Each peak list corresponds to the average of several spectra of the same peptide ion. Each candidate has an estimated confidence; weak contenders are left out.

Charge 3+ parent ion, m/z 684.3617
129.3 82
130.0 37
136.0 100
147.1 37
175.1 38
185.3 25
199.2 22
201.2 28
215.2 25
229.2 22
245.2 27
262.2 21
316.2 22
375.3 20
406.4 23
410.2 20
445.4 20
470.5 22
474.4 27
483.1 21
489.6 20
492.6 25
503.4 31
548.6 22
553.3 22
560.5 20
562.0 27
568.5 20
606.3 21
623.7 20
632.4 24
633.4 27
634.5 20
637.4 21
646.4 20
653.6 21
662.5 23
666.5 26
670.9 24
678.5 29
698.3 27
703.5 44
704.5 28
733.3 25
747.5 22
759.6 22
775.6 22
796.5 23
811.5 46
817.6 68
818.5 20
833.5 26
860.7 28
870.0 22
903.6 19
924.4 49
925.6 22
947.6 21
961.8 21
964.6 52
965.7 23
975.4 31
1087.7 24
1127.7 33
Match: KPPM(+15.99)PMLIYFNAEDLKK (prob. 0.80); alternatively KPPMPM(+15.99)LIYFNAEDLKK (prob. 0.20)
What each peak is for the leading candidate: y1 (147.1); y4 (503.4); y5 (632.4); y6 (703.5); y7 (817.6); y8 (964.6); y8²⁺ (483.1); y9 (1127.7); b4 (470.5); b6 (698.3); b7 (811.5); b7²⁺ (406.4); b8 (924.4); b9 (1087.7); y1-H2O (129.3); prec-H2O³⁺ (678.5); immonium Y (136.0); y7 iso1 (818.5); b8 iso1 (925.6); y8 iso1 (965.7)

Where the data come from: Material from Zea mays was analysed. The fragments were produced by HCD. MS2 resolution: low (0.5 m/z tolerance).